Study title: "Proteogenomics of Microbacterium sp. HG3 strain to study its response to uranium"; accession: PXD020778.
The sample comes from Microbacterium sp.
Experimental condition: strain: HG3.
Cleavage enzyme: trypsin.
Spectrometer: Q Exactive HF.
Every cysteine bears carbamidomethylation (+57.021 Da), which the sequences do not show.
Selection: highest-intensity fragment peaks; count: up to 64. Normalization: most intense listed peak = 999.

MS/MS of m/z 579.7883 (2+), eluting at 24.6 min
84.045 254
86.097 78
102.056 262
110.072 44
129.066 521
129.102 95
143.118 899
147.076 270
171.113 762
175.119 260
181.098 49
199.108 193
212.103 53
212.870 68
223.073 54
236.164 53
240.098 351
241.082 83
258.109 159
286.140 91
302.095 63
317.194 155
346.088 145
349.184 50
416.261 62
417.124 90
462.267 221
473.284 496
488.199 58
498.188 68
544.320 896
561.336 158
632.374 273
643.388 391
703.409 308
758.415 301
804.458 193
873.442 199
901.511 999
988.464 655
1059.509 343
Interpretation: VADDDVAGVAAR 90%
Modified residues: none | Elemental formula: C47H79N15O19 | Error: -4.8 ppm | Intensity explained: 59% | Bonds covered: 10 of 11
Fragment matches:
175.119 y1+
317.194 y3+
416.261 y4+
473.284 y5+
544.320 y6+
643.388 y7+
758.415 y8+
873.442 y9+
988.464 y10+
1059.509 y11+
171.113 b2+
286.140 b3+
498.188 b5-H2O+
143.118 a2+
129.066 int AG
346.088 int DDD
417.124 int ADDD
Likely interfering peptide: EQPTAAVISSR (2+, m/z 579.81): b2+ 258.109, y3+ 349.184, y4+ 462.267, y5+ 561.336, y6+ 632.374, y7+ 703.409, y8+ 804.458, y9+ 901.511